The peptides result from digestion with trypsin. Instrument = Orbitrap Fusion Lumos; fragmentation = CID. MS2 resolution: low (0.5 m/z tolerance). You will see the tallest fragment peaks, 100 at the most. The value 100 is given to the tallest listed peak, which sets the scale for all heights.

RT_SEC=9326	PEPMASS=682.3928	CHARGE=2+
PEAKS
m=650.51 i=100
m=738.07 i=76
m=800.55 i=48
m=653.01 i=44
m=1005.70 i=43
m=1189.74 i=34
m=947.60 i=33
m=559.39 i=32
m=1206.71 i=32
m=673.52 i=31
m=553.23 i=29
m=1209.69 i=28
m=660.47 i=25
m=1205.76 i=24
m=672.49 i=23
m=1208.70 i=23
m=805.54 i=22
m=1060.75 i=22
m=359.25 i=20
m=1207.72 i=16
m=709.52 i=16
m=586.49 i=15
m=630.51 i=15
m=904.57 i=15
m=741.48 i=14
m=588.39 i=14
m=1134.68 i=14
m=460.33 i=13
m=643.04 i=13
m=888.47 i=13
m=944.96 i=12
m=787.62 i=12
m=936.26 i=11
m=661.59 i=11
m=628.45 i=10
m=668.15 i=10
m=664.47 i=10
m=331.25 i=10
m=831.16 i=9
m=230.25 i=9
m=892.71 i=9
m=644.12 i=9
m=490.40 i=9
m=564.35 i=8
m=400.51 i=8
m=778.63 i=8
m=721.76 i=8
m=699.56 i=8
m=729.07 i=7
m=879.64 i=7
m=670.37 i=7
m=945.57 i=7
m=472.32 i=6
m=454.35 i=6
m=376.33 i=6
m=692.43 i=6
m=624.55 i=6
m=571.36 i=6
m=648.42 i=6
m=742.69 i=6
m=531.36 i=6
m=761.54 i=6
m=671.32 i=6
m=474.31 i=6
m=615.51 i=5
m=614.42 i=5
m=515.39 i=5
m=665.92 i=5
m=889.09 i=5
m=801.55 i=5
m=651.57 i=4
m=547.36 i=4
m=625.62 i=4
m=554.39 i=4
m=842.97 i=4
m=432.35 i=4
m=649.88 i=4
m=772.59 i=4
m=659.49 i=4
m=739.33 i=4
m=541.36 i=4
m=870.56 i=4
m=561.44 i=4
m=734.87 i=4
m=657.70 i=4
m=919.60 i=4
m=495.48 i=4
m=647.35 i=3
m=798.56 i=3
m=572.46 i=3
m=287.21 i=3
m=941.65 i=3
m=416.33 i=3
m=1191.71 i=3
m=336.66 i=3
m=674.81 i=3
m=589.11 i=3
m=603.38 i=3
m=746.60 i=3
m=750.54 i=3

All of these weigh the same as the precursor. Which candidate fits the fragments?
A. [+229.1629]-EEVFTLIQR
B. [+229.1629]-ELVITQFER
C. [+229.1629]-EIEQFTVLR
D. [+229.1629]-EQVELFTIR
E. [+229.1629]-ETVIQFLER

E ([+229.1629]-ETVIQFLER).

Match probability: 99%
Identified fragments:
564.35	y(4)
692.43	y(5)
805.54	y(6)
904.57	y(7)
1005.70	y(8)
359.25	b(1)
460.33	b(2)
559.39	b(3)
672.49	b(4)
800.55	b(5)
947.60	b(6)
1060.75	b(7)
1189.74	b(8)
287.21	y(2)-NH3
547.36	y(4)-NH3
541.36	b(3)-H2O
331.25	a(1)
432.35	a(2)
531.36	a(3)
772.59	a(5)
919.60	a(6)
673.52	parent-H2O²⁺
801.55	b(5)+i